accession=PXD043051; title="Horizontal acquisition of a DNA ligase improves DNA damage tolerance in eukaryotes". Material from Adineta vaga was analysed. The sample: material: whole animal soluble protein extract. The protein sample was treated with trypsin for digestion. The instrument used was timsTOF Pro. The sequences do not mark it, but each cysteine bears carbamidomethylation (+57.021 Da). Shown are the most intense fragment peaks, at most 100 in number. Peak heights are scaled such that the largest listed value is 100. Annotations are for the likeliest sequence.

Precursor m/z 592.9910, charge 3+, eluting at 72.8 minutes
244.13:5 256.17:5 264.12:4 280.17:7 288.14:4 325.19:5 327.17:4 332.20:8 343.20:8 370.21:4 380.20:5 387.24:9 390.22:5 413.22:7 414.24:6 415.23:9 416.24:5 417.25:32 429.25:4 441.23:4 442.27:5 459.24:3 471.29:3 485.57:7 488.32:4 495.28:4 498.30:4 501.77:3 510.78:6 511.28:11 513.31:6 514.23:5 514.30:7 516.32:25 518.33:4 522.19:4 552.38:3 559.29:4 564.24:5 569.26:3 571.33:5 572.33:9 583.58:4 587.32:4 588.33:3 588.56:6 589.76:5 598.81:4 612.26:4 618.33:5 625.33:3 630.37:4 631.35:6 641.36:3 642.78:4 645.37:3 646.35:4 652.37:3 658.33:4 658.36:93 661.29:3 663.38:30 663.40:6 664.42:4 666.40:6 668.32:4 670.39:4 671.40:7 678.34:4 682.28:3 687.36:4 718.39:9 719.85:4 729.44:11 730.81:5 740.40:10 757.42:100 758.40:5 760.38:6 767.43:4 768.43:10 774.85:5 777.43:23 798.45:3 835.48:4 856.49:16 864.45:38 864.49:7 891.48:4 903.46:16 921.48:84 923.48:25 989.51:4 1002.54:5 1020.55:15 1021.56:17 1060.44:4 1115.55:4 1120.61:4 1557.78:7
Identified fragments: 417.25 is y3 +LER | 516.32 is y4 +V | 663.38 is y5 +F | 332.20 is y5++ | 777.43 is y6 +N | 864.45 is y7 +S | 921.48 is y8 +G | 1020.55 is y9 +V | 510.78 is y9++ | 767.43 is y14++ | 244.13 is b2 +DK | 343.20 is b3 +V | 587.32 is b5 +PF | 658.36 is b6 +A | 757.42 is b7 +V | 856.49 is b8 +V | 498.30 is y4-H2O | 645.37 is y5-H2O | 646.35 is y5-NH3 | 903.46 is y8-H2O | 1002.54 is y9-H2O | 501.77 is y9-H2O++ | 325.19 is b3-H2O | 740.40 is b7-NH3 | 370.21 is b7-H2O++ | 415.23 is int(VPFA) | 514.30 is int(PFAVV) | 571.33 is int(PFAVVG) | 1021.56 is y9 13C
First choice: DKVPFAVVGSNFVLER
Reliability: high, 99%
Modified residues: none
Theoretical neutral mass: 1775.9570 Da
Bond coverage: 11 of 15
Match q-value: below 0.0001
Observed mass: 1775.951 Da